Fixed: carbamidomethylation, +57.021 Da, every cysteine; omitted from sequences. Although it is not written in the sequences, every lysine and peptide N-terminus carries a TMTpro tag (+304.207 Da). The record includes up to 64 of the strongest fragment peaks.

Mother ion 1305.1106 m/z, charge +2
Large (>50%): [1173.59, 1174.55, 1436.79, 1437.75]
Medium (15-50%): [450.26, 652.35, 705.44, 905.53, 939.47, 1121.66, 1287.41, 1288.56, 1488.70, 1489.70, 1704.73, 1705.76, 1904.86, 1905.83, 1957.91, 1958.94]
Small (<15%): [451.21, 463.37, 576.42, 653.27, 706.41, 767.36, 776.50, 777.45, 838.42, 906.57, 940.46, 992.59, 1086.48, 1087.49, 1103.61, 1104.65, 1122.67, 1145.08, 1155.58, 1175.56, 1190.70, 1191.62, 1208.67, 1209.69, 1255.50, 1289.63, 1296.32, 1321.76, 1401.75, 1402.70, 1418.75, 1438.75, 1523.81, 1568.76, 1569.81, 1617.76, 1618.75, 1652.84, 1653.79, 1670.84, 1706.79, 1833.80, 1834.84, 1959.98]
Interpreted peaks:
| m/z | ion |
|---|---|
| 450.26 | y4 |
| 451.21 | y4 isotope |
| 463.37 | b2 |
| 576.42 | b3 |
| 652.35 | y6 |
| 653.27 | y6 isotope |
| 705.44 | b4 |
| 706.41 | b4 isotope |
| 767.36 | y7 |
| 776.50 | b5 |
| 777.45 | b5 isotope |
| 838.42 | y8 |
| 905.53 | b6 |
| 906.57 | b6 isotope |
| 939.47 | y9 |
| 940.46 | y9 isotope |
| 992.59 | b7 |
| 1086.48 | y10 |
| 1087.49 | y10 isotope |
| 1103.61 | b8-H2O |
| 1104.65 | b8-H2O isotope |
| 1121.66 | b8 |
| 1122.67 | b8 isotope |
| 1155.58 | y11-H2O |
| 1173.59 | y11 |
| 1174.55 | y11 isotope |
| 1190.70 | b9-H2O |
| 1208.67 | b9 |
| 1209.69 | b9 isotope |
| 1288.56 | y12 |
| 1289.63 | y12 isotope |
| 1296.32 | parent-H2O++ |
| 1321.76 | b10 |
| 1401.75 | y13 |
| 1402.70 | y13 isotope |
| 1418.75 | b11-H2O |
| 1436.79 | b11 |
| 1437.75 | b11 isotope |
| 1488.70 | y14 |
| 1489.70 | y14 isotope |
| 1523.81 | b12 |
| 1617.76 | y15 |
| 1618.75 | y15 isotope |
| 1652.84 | b13-H2O |
| 1653.79 | b13-H2O isotope |
| 1670.84 | b13 |
| 1704.73 | y16 |
| 1705.76 | y16 isotope |
| 1833.80 | y17 |
| 1904.86 | y18 |
| 1957.91 | b16 |
| 1958.94 | b16 isotope |
First choice: SALEAESESLDSFTADSDSTSR [99%]
Mods: only the fixed ones
Molecular formula: C100[13C]7H170N26[15N]2O47
Calculated mass: 2608.1949 Da
Precursor error: +4.5 ppm
Explained intensity: 89%
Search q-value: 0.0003
Organism: Homo sapiens
Observed mass: 2608.207 Da
Stretches of unproven order: S1-A2, S17-D18, S19-R22

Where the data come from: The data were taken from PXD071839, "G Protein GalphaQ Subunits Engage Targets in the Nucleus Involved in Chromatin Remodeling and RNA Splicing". The sample under study is from Homo sapiens. Experimental condition: strain: HEK293A; material: cells; extract: streptavidin pulldown of biotinylated proteins; multiplexed conditions: Galphaq(Q209L)-TurboID, Galphaq(wild type)-TurboID, TurboID-CaaX control. The sample was digested using trypsin. Fragmentation was carried out by CID, with Orbitrap Fusion as the instrument. The fragment scans are low resolution (about ±0.5 m/z).